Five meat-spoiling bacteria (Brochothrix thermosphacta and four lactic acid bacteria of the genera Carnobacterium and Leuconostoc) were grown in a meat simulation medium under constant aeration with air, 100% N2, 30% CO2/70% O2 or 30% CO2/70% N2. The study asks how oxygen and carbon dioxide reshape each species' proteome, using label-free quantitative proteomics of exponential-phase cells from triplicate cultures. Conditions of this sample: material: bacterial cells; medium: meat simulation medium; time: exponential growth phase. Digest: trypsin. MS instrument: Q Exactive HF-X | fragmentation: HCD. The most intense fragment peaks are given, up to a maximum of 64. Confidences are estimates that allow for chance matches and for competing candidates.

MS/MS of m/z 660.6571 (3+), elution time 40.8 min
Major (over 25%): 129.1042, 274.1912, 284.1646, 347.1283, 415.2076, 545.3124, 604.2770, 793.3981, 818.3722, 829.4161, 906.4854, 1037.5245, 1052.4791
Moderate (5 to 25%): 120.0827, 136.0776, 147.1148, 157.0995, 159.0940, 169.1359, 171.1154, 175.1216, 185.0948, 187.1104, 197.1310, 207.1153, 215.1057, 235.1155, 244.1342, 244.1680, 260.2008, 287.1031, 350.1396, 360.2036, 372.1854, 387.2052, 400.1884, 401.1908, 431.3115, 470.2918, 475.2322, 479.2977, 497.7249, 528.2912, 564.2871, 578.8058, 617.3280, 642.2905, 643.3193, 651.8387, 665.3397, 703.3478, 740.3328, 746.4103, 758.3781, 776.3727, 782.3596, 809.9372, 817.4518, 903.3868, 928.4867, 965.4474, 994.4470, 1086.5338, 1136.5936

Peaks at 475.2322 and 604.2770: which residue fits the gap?
Here the gap is 129.0448, a match for glutamate (E) with its residue mass of 129.0426.

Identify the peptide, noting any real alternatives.
KSLDEGQAVSFDVEDGQR
Assignment confidence: 0.99
Alternatives: nothing close

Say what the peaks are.
* 120.0827 = imm F
* 175.1216 = y1
* 350.1396 = int(SFD)
* 360.2036 = y3
* 415.2076 = b8++
* 475.2322 = y4
* 604.2770 = y5
* 703.3478 = y6
* 758.3781 = b7
* 818.3722 = y7
* 829.4161 = b8
* 928.4867 = b9
* 965.4474 = y8
* 1052.4791 = y9

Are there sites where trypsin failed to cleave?
n = 1; after K1.

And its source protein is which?
Cold-shock protein (cspC, A0A1D2KNC0, Brochothrix thermosphacta), residues 39 to 56.